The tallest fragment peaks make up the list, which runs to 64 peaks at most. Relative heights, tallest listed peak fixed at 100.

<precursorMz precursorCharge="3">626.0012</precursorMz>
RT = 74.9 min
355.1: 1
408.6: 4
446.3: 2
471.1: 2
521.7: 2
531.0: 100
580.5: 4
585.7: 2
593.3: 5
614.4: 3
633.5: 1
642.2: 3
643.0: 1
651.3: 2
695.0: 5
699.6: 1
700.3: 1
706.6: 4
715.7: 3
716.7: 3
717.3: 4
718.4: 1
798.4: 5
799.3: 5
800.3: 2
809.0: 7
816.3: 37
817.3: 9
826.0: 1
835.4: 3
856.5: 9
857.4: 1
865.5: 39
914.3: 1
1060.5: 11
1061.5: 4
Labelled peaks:
408.6 → b8(2+)
471.1 → b4-NH3
531.0 → y9(2+)
580.5 → y10(2+)
585.7 → b11(2+)
593.3 → y5
695.0 → y13(2+)
717.3 → b7
718.4 → b7 iso1
798.4 → b8-H2O
809.0 → b15(2+)
816.3 → b8
817.3 → b8 iso1
835.4 → y7
856.5 → b16-H2O(2+)
865.5 → b16(2+)
1060.5 → y9
1061.5 → y9 iso1
Best match: QPYVSAAVPQEIFDAIK
Confidence: very strong, 99%
Not ruled out: -
Chemical formula: C87H134N20O26
Monoisotopic mass: 1874.9778 Da
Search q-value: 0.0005
From protein: Polyribonucleotide nucleotidyltransferase (pnp, A0A1M6CEG3)
Location: 229-245
Protein's organism: Butyrivibrio fibrisolvens
Order taken from the database: Q1-V4, S5-A7, P9-Q10, F13-A15

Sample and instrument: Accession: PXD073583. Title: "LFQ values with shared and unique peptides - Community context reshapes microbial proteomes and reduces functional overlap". Sample conditions: medium: YCFA medium. Protease: trypsin. Fragmented using CID. Fragment tolerance: 0.5 m/z.